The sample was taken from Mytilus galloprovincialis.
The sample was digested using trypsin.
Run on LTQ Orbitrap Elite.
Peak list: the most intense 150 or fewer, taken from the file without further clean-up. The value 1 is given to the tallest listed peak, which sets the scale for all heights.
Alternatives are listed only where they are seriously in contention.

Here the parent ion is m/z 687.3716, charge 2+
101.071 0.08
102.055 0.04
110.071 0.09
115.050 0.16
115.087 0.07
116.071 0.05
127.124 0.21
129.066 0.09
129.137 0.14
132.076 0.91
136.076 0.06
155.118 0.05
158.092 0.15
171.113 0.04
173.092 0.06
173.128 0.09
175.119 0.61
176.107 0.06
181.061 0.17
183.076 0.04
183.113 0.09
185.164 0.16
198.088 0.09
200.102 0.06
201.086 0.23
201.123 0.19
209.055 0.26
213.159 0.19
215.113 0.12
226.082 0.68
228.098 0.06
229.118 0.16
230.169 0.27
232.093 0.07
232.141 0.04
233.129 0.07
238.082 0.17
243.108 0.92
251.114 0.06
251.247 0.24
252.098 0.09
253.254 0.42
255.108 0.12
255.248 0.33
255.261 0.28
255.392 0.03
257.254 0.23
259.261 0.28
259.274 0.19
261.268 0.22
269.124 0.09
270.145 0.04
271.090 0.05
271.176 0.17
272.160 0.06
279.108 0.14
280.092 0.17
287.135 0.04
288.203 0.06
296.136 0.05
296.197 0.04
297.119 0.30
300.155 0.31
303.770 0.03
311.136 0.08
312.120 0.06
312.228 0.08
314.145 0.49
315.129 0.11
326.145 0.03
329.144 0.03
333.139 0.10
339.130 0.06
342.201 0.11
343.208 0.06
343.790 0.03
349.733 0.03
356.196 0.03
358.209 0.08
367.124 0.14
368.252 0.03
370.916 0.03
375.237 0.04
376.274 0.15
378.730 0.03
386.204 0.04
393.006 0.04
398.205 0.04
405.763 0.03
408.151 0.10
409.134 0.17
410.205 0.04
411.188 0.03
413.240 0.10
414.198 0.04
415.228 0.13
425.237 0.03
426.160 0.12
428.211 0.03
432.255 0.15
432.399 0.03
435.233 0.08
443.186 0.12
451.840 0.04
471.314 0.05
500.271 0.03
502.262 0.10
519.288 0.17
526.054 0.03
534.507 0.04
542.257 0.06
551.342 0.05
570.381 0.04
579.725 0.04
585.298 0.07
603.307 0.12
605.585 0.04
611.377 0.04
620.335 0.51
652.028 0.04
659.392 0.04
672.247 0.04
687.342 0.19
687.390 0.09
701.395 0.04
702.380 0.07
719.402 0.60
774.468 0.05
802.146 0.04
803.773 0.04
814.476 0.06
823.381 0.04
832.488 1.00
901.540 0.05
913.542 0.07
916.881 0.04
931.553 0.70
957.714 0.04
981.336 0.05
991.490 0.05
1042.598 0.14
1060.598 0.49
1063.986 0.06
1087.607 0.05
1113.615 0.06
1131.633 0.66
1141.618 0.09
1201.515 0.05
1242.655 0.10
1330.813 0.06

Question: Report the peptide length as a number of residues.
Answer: Peptide length = 13 residues.

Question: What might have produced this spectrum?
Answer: NQAEVIVTSGSLR, 0.99

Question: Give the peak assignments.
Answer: immonium Q at 101.071 | immonium E at 102.055 | reporter ion at 127.124 | reporter ion at 129.137 | y1-NH3 at 158.092 | internal-AE-CO at 173.092 | internal-VT-CO at 173.128 | y1 at 175.119 | internal-AE-H2O at 183.076 | internal-VT-H2O at 183.113 | internal-VI-CO at 185.164 | internal-QA at 200.102 | internal-AE at 201.086 | internal-VT at 201.123 | internal-VI at 213.159 | a2 at 215.113 | b2-NH3 at 226.082 | internal-EV at 229.118 | internal-SGS at 232.093 | b2 at 243.108 | y2-NH3 at 271.176 | y2 at 288.203 | b3-H2O at 296.136 | b3-NH3 at 297.119 | internal-AEV at 300.155 | internal-QAE-H2O at 311.136 | internal-VIV at 312.228 | b3 at 314.145 | internal-QAE at 329.144 | internal-TSGS at 333.139 | internal-EVI at 342.201 | y3-NH3 at 358.209 | y3 at 375.237 | internal-AEVI at 413.240 | y4-NH3 at 415.228 | b4-NH3 at 426.160 | internal-QAEV at 428.211 | y4 at 432.255 | b4 at 443.186 | y5-NH3 at 502.262 | y5 at 519.288 | b5 at 542.257 | y6-NH3 at 603.307 | y6 at 620.335 | y7-H2O at 701.395 | y7-NH3 at 702.380 | y7 at 719.402 | y8-H2O at 814.476 | y8 at 832.488 | y9-H2O at 913.542 | y9 at 931.553 | y10 at 1060.598 | y11-H2O at 1113.615 | y11 at 1131.633 | y12-NH3 at 1242.655

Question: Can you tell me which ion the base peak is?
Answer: The m/z 832.488 peak is y8, meaning the last 8 residues (IVTSGSLR), charge 1+.

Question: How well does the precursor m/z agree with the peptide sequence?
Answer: Against the calculated m/z of 687.3728, the error is -1.7 ppm.